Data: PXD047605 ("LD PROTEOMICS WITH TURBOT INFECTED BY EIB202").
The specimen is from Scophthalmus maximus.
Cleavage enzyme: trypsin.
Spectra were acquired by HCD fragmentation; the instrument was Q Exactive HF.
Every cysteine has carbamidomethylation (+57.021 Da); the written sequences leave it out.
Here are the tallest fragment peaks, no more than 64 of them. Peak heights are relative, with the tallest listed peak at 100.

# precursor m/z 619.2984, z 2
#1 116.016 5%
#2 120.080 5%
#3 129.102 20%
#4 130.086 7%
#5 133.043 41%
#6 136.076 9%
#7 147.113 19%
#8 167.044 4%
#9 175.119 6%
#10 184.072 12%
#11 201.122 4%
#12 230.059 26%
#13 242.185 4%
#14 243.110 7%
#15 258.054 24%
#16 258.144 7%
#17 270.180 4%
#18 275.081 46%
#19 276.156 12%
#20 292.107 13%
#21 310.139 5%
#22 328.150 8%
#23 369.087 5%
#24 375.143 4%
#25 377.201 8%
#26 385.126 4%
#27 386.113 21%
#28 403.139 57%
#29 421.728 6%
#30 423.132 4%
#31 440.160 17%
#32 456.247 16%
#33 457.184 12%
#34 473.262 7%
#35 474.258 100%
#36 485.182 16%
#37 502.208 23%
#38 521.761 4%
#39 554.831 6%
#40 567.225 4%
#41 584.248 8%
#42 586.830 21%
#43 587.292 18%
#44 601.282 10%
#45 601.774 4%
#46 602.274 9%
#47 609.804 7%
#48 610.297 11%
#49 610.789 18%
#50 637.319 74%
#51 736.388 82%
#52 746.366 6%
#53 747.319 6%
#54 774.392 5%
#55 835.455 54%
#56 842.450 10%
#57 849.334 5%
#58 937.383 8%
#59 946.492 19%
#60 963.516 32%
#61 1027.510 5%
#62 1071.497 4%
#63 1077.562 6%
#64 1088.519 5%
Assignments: 147.113: y1+ +K, 276.156: y2+ +E, 377.201: y3+ +T, 474.258: y4+ +P, 637.319: y5+ +Y, 736.388: y6+ +V, 835.455: y7+ +V, 963.516: y8+ +Q, 1077.562: y9+ +N, 275.081: b2+ +CN, 403.139: b3+ +Q, 502.208: b4+ +V, 601.282: b5+ +V, 129.102: y1-H2O+, 130.086: y1-NH3+, 258.144: y2-H2O+, 456.247: y4-H2O+, 946.492: y8-NH3+, 258.054: b2-NH3+, 385.126: b3-H2O+, 386.113: b3-NH3+, 485.182: b4-NH3+, 584.248: b5-NH3+, 747.319: b6-NH3+, 133.043: a1+, 375.143: a3+, 610.297: prec-H2O++, 610.789: prec-NH3++, 243.110: NQ internal, 310.139: PTE-H2O internal, 328.150: PTE internal, 136.076: imm Y
Ranked matches:
* CNQVVYPTEK | high
Modifications: only the fixed ones
Elemental formula: C53H84N14O18S
Calculated monoisotopic mass: 1236.5809 Da
Mass error: +1.1 ppm
Bonds covered: 9 of 9
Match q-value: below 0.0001
Observed mass: 1236.582 Da
Order taken from the database: none